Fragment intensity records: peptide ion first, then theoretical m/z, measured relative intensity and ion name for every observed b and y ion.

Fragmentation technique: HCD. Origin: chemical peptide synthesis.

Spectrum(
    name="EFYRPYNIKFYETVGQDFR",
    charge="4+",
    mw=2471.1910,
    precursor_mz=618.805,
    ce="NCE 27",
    productMz=[1211.621, 1083.526, 970.442, 954.470, 890.439, 876.425, 825.901, 822.410, 761.380, 732.701, 721.363, 679.848, 679.335, 622.294, 565.273, 440.182, 437.214, 361.185, 322.187, 311.651, 283.140, 277.118, 219.111, 175.119],
    rel_int=[2, 10, 3, 2, 2, 11, 2, 4, 3, 4, 14, 2, 2, 100, 14, 2, 20, 5, 28, 4, 5, 3, 1, 3],
    assignment=["b9", "b8", "b7", "b15(2+)", "y14(2+)", "b13(2+)", "b12(2+)", "y7", "b11(2+)", "y17(3+)", "y6", "b10(2+)", "b16(3+)", "y5", "y4", "b3", "y3", "y6(2+)", "y2", "y5(2+)", "y4(2+)", "b2", "y3(2+)", "y1"]
)

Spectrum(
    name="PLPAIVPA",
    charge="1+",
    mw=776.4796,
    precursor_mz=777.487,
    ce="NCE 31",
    productMz=[688.439, 591.386, 567.350, 492.318, 379.234, 308.197, 286.176, 211.144, 187.108],
    rel_int=[3, 78, 11, 100, 82, 14, 7, 27, 12],
    assignment=["b7", "b6", "y6", "b5", "b4", "b3", "y3", "b2", "y2"]
)

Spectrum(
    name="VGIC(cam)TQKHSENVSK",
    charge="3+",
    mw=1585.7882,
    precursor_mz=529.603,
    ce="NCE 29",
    productMz=[1254.590, 1157.591, 928.485, 800.390, 744.367, 720.849, 715.856, 677.333, 663.331, 659.318, 627.798, 579.299, 576.299, 570.777, 528.775, 464.746, 447.256, 400.698, 270.181, 234.145, 157.097, 147.113],
    rel_int=[3, 1, 5, 10, 100, 2, 21, 4, 13, 67, 7, 16, 3, 1, 2, 1, 4, 4, 1, 10, 7, 7],
    assignment=["b11", "y10", "y8", "y7", "y13(2+)", "b13(2+)", "y12(2+)", "b12(2+)", "y6", "b6", "b11(2+)", "y10(2+)", "y5", "b10(2+)", "y9(2+)", "y8(2+)", "y4", "y7(2+)", "b3", "y2", "b2", "y1"]
)

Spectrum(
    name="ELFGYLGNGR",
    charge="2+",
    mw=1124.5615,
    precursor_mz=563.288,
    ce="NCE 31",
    productMz=[996.526, 883.442, 736.374, 679.352, 516.289, 447.224, 442.225, 403.205, 346.183, 340.180, 243.134, 232.140, 175.119],
    rel_int=[2, 84, 100, 32, 76, 2, 4, 72, 6, 4, 34, 5, 7],
    assignment=["y9", "y8", "y7", "y6", "y5", "b4", "y8(2+)", "y4", "y3", "y6(2+)", "b2", "y2", "y1"]
)

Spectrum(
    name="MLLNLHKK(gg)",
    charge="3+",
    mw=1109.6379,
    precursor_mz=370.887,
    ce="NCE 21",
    productMz=[866.521, 753.437, 639.394, 526.310, 490.306, 433.764, 389.251, 377.222, 320.200, 261.156, 245.132],
    rel_int=[2, 13, 8, 11, 100, 82, 8, 12, 2, 6, 9],
    assignment=["y6", "y5", "y4", "y3", "y7(2+)", "y6(2+)", "y2", "y5(2+)", "y4(2+)", "y1", "b2"]
)